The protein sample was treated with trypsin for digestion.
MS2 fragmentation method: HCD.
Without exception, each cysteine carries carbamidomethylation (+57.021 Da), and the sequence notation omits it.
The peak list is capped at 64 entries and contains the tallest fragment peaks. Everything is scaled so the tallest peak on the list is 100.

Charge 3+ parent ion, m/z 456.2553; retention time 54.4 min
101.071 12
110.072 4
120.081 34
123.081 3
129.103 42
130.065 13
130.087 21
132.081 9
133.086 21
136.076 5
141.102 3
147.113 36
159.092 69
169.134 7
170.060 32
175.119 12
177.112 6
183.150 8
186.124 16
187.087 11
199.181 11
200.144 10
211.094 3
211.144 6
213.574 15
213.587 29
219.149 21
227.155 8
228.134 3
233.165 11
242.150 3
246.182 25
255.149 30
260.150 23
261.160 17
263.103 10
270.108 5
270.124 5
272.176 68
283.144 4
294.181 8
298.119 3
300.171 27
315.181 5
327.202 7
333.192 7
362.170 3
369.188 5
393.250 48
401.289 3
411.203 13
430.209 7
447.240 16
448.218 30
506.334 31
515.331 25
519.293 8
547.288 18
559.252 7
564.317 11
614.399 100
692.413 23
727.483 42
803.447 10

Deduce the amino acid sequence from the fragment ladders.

A neutral mass of 1365.744 Da follows from the precursor at m/z 456.2553 with charge 3+.

y ladder from the C-terminus, baseline water + proton = 19.018:
y1 147.113: +128.095 = K
y2 246.182: +99.069 = V
y3 393.250: +147.068 = F
y4 506.334: +113.084 = L/I
y5 692.413: +186.079 = W
Delta (MH+ - last y): 674.34 = residues not identified by this step

The b series goes from the N-terminus, and its starting value is a proton (1.007):
b2 186.124: +185.117 = possibly G + K (order not shown)
b3 333.192: +147.068 = F
b4 448.218: +115.026 = D
b5 547.288: +99.070 = V

From b 547.288, y 692.413 and the neutral mass: 128.06 = Q

Together the steps give {185.117}FDVQWLFVK, with each open stretch written as its mass. L = Leu or Ile.

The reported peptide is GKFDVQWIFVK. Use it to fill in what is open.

185.117: GK, 185.116 by calculation
Peptide mass: 1365.745 Da (calculated).

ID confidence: confident, 99%
Identified fragments:
- 101.071: immonium Q
- 120.081: immonium F
- 129.103: y1-H2O
- 130.087: y1-NH3
- 147.113: y1
- 159.092: immonium W
- 186.124: b2
- 246.182: y2
- 315.181: b3-H2O
- 333.192: b3
- 362.170: internal FDV
- 393.250: y3
- 430.209: b4-H2O
- 447.240: internal WIF
- 448.218: b4
- 506.334: y4
- 519.293: a5
- 547.288: b5
- 692.413: y5
- 803.447: y6-NH3